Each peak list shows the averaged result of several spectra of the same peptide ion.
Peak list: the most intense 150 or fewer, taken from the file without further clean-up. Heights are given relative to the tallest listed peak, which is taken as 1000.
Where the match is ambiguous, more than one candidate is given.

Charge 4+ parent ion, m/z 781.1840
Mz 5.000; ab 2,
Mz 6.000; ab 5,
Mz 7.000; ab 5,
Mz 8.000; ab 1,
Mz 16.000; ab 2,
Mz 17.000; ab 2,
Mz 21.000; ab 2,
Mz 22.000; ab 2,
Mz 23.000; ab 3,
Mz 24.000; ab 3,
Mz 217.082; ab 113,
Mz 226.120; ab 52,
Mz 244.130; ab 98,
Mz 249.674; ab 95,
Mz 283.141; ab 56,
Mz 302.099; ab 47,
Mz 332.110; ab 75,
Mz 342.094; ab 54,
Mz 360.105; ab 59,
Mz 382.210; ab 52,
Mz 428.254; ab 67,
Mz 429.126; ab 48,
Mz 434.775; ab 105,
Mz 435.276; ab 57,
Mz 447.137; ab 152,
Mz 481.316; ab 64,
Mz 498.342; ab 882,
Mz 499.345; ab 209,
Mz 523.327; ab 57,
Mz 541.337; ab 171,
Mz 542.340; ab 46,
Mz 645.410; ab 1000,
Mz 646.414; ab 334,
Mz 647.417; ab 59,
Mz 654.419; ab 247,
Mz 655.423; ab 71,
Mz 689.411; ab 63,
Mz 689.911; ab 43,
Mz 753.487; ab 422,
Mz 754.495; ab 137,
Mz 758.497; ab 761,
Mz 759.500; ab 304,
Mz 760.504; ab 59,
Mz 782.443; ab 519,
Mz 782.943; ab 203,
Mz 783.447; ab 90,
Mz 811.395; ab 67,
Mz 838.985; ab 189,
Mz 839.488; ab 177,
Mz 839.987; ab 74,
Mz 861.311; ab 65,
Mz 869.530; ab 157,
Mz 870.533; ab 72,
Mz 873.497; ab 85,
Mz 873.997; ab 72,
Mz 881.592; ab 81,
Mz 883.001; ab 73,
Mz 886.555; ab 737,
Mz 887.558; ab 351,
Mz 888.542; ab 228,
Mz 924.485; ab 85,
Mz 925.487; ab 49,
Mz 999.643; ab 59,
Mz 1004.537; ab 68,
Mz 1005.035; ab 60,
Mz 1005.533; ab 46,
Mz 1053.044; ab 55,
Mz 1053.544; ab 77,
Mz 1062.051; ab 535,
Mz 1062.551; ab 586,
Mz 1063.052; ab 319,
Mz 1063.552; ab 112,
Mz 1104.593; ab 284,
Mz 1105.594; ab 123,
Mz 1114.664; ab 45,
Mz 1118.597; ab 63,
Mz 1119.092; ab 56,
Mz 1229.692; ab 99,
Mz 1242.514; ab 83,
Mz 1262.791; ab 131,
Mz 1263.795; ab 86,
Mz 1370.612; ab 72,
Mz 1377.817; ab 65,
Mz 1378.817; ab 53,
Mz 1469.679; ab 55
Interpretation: ALDKLIVKPNAVN[Deamidated]GELSEDDIQLFPLLR
Reliability: 95%
Alternatives: none
Modified residues: deamidation on N13
Chemical formula: C141H233N35O44
Backbone bonds with an ion: 15 of 27
Protein match: Glutaredoxin 2 (grxB, P0AC59)
Protein's organism: Escherichia coli
Residues whose order the peaks leave open: A1-K4, P9-V12, G14-L16, S17-E18, P25-R28
Fragment ions:
* 498.342 = y4
* 249.674 = y4^2
* 645.410 = y5
* 758.497 = y6
* 886.555 = y7
* 999.643 = y8
* 1114.664 = y9
* 1229.692 = y10
* 428.254 = b4
* 541.337 = b5
* 654.419 = b6
* 753.487 = b7
* 881.592 = b8
* 1262.791 = b12
* 1377.817 = b13
* 689.411 = b13^2
* 838.985 = b16^2
* 1004.537 = b19^2
* 1062.051 = b20^2
* 1118.597 = b21^2
* 481.316 = y4-NH3
* 869.530 = y7-NH3
* 523.327 = b5-H2O
* 873.497 = b17-H2O^2
* 1053.044 = b20-H2O^2
* 1053.544 = b20-NH3^2
* 217.082 = internal-SE
* 244.130 = internal-DK
* 283.141 = internal-PNA
* 302.099 = internal-N[Deamidated]GE
* 332.110 = internal-SED
* 342.094 = internal-EDD-H2O
* 360.105 = internal-EDD
* 382.210 = internal-PNAV
* 447.137 = internal-SEDD
* 499.345 = y4+i
* 542.340 = b5+i
* 646.414 = y5+i
* 647.417 = y5+2i
* 655.423 = b6+i
* 689.911 = b13^2+i
* 754.495 = b7+i
* 759.500 = y6+i
* 760.504 = y6+2i
* 839.488 = b16^2+i
* 839.987 = b16^2+2i
* 870.533 = y7-NH3+i
* 873.997 = b17-H2O^2+i
* 887.558 = y7+i
* 1005.035 = b19^2+i
* 1005.533 = b19^2+2i
* 1062.551 = b20^2+i
* 1063.052 = b20^2+2i
* 1063.552 = b20^2+3i
* 1119.092 = b21^2+i
* 1263.795 = b12+i
* 1378.817 = b13+i

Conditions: In terms of species, the sample is from Escherichia coli. Fragmented using HCD.